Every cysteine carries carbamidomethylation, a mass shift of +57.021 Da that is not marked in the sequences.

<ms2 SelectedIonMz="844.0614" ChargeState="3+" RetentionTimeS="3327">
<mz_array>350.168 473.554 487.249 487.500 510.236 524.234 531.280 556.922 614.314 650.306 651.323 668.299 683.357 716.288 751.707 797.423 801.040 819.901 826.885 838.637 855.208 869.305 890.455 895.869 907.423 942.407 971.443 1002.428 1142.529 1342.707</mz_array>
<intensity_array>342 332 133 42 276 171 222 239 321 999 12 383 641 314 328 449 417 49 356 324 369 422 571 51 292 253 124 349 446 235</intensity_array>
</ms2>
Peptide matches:
1. LQGSTYFQTYSLSFSEPWFGGK (60%)
2. anything else (40%)
Ions assigned: 907.423: y8, 487.249: b5, 650.306: b6

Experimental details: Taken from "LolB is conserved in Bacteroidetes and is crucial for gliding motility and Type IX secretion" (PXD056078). The sample derives from Flavobacterium johnsoniae. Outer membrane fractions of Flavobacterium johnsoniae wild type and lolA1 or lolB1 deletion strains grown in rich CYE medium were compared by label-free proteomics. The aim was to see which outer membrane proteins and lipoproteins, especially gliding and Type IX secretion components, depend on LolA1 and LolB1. Proteolytic enzyme: trypsin. Run on timsTOF Pro.